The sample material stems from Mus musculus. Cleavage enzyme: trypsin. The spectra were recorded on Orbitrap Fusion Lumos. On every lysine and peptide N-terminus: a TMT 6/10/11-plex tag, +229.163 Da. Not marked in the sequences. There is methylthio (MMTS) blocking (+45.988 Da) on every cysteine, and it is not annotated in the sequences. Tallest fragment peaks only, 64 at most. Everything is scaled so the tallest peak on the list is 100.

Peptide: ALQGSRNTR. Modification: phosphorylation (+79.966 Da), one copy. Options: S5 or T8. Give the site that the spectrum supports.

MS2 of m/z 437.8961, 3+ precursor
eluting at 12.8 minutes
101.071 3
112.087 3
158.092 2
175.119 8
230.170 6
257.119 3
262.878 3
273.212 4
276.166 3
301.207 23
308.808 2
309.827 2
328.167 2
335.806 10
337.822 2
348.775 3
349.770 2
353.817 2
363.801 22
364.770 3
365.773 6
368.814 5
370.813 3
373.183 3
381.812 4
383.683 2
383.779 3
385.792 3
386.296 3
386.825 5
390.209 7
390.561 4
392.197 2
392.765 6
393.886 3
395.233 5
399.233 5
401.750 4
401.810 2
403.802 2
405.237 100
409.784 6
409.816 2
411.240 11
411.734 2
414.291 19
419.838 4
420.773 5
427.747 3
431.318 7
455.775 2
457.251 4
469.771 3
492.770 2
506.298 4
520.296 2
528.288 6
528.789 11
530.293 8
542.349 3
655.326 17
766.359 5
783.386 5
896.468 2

The fragment evidence, y2 at 276.166 and y3 at 390.209, agrees with S5 but not with T8. The modification is on S5: ALQGS[+79.9663]RNTR.

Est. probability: 0.99
Annotation: prec-98^3 at 405.237, b1 at 301.207, b2 at 414.291, y1 at 175.119, y3 at 390.209, cleaved tag at 230.170, a1 at 273.212, y8-98^2 at 457.251, a2 at 386.296, b3 at 542.349, b7-98^2 at 469.771, y2 at 276.166, imm R-17 at 112.087, imm Q at 101.071, y3-17 at 373.183, b8-98^2 at 520.296, y1-17 at 158.092